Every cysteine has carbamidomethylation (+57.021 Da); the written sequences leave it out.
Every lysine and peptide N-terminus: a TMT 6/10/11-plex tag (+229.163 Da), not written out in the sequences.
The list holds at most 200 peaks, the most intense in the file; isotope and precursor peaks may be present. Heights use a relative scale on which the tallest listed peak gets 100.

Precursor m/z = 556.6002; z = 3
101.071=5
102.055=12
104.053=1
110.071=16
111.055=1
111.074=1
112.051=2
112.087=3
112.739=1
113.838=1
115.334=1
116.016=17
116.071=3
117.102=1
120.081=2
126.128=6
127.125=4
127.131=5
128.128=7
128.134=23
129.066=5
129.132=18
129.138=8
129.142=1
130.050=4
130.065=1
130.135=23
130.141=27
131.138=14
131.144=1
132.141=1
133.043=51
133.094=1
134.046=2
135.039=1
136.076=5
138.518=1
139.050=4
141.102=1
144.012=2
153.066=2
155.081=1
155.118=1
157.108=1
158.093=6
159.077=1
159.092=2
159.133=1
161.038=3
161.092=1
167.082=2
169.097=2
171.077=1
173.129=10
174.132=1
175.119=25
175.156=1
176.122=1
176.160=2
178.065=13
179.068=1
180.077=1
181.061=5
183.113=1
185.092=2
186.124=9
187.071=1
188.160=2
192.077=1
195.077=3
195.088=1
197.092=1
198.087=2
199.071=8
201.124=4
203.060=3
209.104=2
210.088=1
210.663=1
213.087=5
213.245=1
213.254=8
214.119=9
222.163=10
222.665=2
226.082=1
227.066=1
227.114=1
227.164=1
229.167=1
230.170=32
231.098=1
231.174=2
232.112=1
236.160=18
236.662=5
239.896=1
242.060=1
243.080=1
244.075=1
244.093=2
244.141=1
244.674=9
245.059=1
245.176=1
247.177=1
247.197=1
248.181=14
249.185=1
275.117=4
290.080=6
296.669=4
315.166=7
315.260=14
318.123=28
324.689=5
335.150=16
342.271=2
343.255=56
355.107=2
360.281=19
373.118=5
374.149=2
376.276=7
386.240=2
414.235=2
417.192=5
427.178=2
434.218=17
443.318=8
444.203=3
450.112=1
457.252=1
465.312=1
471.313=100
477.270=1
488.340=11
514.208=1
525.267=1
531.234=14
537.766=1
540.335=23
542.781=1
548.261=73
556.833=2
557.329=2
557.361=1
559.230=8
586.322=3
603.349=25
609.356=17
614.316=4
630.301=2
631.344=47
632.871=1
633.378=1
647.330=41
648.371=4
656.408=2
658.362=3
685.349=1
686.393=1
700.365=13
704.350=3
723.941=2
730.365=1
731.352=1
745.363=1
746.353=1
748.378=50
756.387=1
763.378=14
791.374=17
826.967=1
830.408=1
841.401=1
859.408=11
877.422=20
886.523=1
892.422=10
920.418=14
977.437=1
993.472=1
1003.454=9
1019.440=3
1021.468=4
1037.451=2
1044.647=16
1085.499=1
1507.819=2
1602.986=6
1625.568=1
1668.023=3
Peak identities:
mz,ion
175.119,y1 +R
335.150,y2 +C
434.218,y3 +V
548.261,y4 +N
647.330,y5 +V
748.378,y6 +T
877.422,y7 +E
1037.451,y8 +C
343.255,b1 +I
471.313,b2 +Q
631.344,b3 +C
791.374,b4 +C
920.418,b5 +E
1021.468,b6 +T
157.108,y1-18
158.093,y1-17
318.123,y2-17
417.192,y3-17
531.234,y4-17
630.301,y5-17
730.365,y6-18
731.352,y6-17
859.408,y7-18
1019.440,y8-18
614.316,b3-17
1003.454,b6-18
315.260,a1
443.318,a2
603.349,a3
763.378,a4
892.422,a5
993.472,a6
173.129,int TV-28
183.113,int TV-18
186.124,int VN-28
201.124,int TV
213.087,int ET-18
214.119,int VN
231.098,int ET
290.080,int CE
315.166,int TVN
374.149,int NVC
414.235,int TVNV
450.112,int CCE
101.071,Imm-Q
102.055,Imm-E
112.087,Imm-R-17
133.043,Imm-C(cam)
230.170,whole tag
126.128,tag reporter
127.125,tag reporter
127.131,tag reporter
128.128,tag reporter
128.134,tag reporter
129.132,tag reporter
129.138,tag reporter
129.142,tag reporter
130.135,tag reporter
130.141,tag reporter
131.138,tag reporter
131.144,tag reporter
132.141,tag reporter 13C
134.046,Imm-C(cam) 13C
174.132,int TV-28 13C
176.122,y1 13C
231.174,whole tag 13C
Rank 1: IQCCETVNVCR (99%)
Modifications: only the fixed ones; Bond coverage: 10 of 10; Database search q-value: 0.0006; Taxon: Homo sapiens; Neutral mass: 1666.779 Da

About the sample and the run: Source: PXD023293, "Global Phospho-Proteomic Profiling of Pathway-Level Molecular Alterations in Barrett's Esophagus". Species: Homo sapiens. Sample details: material: esophageal biopsy; multiplexed: Barrett's esophagus, paired adjacent normal and non-Barrett's control biopsies. Digestion: trypsin. Note that the instrument was Q Exactive HF-X. The peak lists were processed by MaxQuant, which moves fragments of known charge to their 1+ m/z.